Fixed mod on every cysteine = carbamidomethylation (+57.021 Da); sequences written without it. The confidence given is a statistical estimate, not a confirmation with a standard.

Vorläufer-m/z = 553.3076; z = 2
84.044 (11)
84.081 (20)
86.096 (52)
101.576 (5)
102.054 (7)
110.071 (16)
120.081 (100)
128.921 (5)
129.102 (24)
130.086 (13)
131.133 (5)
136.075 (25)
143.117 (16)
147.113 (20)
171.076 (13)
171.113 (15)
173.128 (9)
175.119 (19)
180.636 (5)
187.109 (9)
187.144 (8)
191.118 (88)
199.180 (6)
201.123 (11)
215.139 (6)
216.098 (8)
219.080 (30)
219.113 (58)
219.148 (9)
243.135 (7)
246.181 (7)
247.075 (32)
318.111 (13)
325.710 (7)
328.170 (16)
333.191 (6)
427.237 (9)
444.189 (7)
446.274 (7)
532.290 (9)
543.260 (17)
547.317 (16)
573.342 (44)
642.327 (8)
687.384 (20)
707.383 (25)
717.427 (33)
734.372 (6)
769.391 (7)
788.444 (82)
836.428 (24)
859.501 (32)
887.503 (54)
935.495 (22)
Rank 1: AFVTNPMVVK
How sure: 0.99
Explained intensity: 45%
Backbone bonds with an ion: 5 of 9
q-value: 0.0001
Explained peaks: 84.081 imm(K-NH3) | 120.081 imm(F) | 129.102 y1-H2O | 130.086 y1-NH3 | 147.113 y1 | 173.128 internal VT-CO | 191.118 a2 | 201.123 internal VT | 216.098 internal TN | 219.113 b2 | 246.181 y2 | 328.170 internal PMV | 427.237 internal PMVV | 444.189 internal TNPM | 573.342 y5 | 687.384 y6 | 887.503 y8
Further peaks fit a co-eluting peptide: DMAAGLTITGR (2+, m/z 553.29): 175.119 y1 | 247.075 b2 | 318.111 b3 | 333.191 y3 | 446.274 y4 | 547.317 y5 | 717.427 y7 | 859.501 y9

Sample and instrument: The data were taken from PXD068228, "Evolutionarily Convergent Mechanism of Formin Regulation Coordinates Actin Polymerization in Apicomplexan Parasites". Sample from Toxoplasma gondii ME49. Recorded for this sample: strain: ME49; extract: in-gel tryptic digest. Enzymatic digestion was performed using trypsin. Instrument | Orbitrap Eclipse.